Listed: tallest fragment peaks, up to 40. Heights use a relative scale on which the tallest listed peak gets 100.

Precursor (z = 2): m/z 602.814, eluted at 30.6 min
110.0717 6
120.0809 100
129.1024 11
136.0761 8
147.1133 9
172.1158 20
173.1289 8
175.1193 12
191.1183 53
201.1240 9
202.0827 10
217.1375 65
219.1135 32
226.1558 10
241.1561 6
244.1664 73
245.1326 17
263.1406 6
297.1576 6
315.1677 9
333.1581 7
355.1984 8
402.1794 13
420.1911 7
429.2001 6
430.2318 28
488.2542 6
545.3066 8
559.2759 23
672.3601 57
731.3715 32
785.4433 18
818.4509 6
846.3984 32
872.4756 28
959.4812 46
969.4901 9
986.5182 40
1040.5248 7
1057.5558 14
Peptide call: FANSILEGEPK
Match confidence: almost certain, 99%
Mods: none | Formula: C54H85N13O18 | Explained intensity: 68% | Protein match: Karst, isoform E (kst, A8JNJ6) | Location: 2785-2795 | Protein's organism: Drosophila melanogaster | Order not fixed by the main ion series: G8-E9
Labelled peaks: y1 at 147.1133, y2 at 244.1664, y4 at 430.2318, y5 at 559.2759, y6 at 672.3601, y7 at 785.4433, y8 at 872.4756, y9 at 986.5182, y10 at 1057.5558, b2 at 219.1135, b3 at 333.1581, b4 at 420.1911, y1-H2O at 129.1024, y2-H2O at 226.1558, y3-H2O at 355.1984, y9-NH3 at 969.4901, b4-H2O at 402.1794, a2 at 191.1183, internal SI-CO at 173.1289, internal SI at 201.1240, internal NS at 202.0827, internal NSI-H2O at 297.1576, internal NSI at 315.1677, internal LEGE at 429.2001, imm F at 120.0809

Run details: Organism(s): Drosophila melanogaster. The sample: strain: Schneider 2 (S2) cells; material: cultured cells; medium: Sf-900II serum-free medium. Protein digestion was performed with trypsin.